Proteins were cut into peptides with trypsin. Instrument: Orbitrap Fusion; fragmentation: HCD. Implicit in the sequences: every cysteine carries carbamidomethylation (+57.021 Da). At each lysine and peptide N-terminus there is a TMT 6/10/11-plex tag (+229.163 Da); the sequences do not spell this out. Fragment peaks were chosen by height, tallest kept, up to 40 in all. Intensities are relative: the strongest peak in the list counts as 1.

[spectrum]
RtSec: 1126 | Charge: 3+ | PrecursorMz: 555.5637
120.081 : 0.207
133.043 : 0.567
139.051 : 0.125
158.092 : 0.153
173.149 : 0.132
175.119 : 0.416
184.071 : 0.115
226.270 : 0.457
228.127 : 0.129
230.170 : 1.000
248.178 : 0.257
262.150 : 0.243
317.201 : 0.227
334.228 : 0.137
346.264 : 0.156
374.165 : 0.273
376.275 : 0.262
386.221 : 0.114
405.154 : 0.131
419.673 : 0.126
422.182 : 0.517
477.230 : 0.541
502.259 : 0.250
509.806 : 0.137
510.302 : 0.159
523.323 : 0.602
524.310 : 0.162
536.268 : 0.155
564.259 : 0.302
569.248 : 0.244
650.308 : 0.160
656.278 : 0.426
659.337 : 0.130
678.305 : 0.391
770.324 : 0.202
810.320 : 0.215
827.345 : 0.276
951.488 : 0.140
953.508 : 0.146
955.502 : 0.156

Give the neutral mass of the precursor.
Neutral mass = 3 × (m/z − 1.00728) = 1663.669 Da.

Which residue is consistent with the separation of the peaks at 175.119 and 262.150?
The step is 87.031; serine (S) has residue mass 87.032 and matches it.

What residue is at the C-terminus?
Arginine, i.e. R.

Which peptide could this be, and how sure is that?
SCSNCGNSFCSR [99%]

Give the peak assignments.
- 175.119: y1
- 262.150: y2
- 422.182: y3
- 569.248: y4
- 656.278: y5
- 770.324: y6
- 827.345: y7
- 317.201: b1
- 477.230: b2
- 564.259: b3
- 678.305: b4
- 158.092: y1-17
- 405.154: y3-17
- 810.320: y7-17
- 536.268: a3
- 650.308: a4
- 120.081: imm. F
- 133.043: imm. C(cam)
- 230.170: intact tag

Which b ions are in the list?
b1, b2, b3 and b4.

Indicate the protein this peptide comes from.
Protrudin (ZFYVE27, Q5T4F4), residues 365 to 376.

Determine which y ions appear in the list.
y1, y2, y3, y4, y5, y6 and y7.